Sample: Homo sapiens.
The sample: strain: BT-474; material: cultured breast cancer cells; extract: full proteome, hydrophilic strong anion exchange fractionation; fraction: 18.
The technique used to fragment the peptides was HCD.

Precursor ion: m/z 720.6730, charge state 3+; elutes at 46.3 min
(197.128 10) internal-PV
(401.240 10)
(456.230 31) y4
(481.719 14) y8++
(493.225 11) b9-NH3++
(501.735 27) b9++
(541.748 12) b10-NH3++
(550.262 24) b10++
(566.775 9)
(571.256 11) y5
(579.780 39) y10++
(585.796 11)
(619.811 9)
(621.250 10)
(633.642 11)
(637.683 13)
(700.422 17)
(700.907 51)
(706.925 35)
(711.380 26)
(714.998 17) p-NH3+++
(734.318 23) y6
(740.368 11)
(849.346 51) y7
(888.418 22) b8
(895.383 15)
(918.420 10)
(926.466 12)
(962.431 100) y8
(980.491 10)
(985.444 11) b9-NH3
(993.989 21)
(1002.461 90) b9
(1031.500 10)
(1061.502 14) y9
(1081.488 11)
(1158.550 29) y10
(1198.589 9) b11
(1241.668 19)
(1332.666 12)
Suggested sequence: FDDRGPSLNPVLDYDHGSR
How sure: fairly high
Modifications: none
Monoisotopic mass: 2159.0032 Da
Protein: Matrin-3 (MATR3, P43243)
Taxon: Homo sapiens
Precursor neutral mass: 2158.997 Da